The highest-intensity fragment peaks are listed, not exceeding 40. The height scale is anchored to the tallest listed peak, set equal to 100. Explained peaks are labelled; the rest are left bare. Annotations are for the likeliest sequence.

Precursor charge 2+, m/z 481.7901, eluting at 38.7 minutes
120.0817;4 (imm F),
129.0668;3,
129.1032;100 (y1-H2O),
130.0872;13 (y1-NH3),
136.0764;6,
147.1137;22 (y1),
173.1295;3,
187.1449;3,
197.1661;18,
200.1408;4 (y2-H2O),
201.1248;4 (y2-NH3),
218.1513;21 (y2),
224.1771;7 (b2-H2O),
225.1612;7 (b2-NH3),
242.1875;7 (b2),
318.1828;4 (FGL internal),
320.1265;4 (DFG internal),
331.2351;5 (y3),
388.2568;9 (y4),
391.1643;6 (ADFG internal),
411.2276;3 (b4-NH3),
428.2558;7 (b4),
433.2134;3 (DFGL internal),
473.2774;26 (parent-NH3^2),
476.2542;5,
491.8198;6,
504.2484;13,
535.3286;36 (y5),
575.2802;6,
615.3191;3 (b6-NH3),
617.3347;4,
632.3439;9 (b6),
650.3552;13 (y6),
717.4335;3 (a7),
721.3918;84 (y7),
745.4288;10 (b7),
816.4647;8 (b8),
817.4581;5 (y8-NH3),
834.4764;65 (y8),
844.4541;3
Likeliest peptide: KLADFGLAK
Posterior probability: 80%
Alternative assignments: KIADFGLAK 15%

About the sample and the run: The biological source of the sample is Homo sapiens. Fragmentation method: HCD.